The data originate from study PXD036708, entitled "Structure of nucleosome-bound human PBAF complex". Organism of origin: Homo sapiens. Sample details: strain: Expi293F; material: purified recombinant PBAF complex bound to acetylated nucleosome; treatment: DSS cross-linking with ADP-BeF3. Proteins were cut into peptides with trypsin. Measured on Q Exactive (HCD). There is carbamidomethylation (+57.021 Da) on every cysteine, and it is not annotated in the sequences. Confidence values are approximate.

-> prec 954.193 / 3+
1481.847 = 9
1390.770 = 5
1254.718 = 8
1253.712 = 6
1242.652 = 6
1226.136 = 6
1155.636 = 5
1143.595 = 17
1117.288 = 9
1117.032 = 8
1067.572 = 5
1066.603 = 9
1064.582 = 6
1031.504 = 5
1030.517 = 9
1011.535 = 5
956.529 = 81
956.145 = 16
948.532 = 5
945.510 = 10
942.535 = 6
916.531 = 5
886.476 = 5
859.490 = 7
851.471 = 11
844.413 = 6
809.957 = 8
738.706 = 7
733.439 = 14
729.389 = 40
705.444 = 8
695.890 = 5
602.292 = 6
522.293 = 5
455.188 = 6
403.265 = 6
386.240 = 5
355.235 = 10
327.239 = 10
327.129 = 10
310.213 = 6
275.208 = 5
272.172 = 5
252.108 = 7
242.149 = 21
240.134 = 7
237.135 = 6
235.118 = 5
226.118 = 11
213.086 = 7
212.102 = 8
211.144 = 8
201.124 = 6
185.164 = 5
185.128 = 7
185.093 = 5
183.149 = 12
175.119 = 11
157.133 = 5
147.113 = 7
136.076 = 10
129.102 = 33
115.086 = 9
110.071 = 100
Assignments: 110.071 imm(H); 129.102 y1-H2O; 147.113 y1; 157.133 a2; 183.149 int(PI-CO); 185.093 int(PD-CO); 185.128 b2; 201.124 int(IS); 211.144 int(PI); 212.102 int(PN); 213.086 int(PD); 235.118 int(HP); 237.135 int(HV); 242.149 b3; 252.108 int(NH); 275.208 y2; 310.213 int(PIV); 327.129 int(DPN); 327.239 a4; 355.235 b4; 386.240 y3-NH3; 403.265 y3; 455.188 int(PNDQ); 522.293 int(PDPIV); 705.444 a7; 729.389 y6; 733.439 b7; 809.957 b15++; 844.413 y7; 859.490 b16++; 945.510 b9; 1030.517 y9; 1064.582 y19++; 1066.603 b20++; 1143.595 y10; 1155.636 b11; 1242.652 y11; 1254.718 b12; 1481.847 b14
Rank 1: LAGLLQHPDPIVINHVISVDPNDQKK
How sure: 0.99
Also possible: none found
Elemental formula: C128H210N36O38
Matched intensity: 65%
Backbone bonds with an ion: 16 of 25
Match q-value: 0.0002
Species: Homo sapiens
Residues whose order the peaks leave open: L1-A2, L5-H7, P8-D9, P10-I11, I13-N14, S18-V19, P21-D23